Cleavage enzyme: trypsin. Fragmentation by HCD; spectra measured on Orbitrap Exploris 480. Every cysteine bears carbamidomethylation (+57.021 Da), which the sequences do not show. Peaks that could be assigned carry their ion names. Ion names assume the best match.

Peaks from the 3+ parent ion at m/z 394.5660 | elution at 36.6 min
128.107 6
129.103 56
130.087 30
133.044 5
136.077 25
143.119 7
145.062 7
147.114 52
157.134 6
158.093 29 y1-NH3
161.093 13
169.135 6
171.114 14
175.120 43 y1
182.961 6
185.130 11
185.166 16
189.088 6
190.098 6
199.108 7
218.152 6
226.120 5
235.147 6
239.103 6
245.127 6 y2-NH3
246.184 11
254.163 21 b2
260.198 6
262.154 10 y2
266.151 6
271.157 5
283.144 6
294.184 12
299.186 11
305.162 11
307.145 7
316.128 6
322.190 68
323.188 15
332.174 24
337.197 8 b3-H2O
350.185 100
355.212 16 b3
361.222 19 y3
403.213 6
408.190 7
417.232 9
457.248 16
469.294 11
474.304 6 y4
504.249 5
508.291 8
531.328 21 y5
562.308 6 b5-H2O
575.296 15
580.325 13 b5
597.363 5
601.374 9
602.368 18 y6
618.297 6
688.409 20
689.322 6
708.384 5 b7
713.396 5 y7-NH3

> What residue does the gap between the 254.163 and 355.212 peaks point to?
A residue mass of 101.048, that of threonine (T), matches the observed gap of 101.049.

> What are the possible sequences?
* RPTPQAGLVSR: firm

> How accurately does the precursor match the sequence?
Error +7.2 ppm vs. calculated m/z 394.5632.

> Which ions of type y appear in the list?
y1, y2, y3, y4, y5 and y6.

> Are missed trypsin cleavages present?
None present.

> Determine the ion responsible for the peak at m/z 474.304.
It is y4 at m/z 474.304: the last 4 residues (LVSR), charge 1+.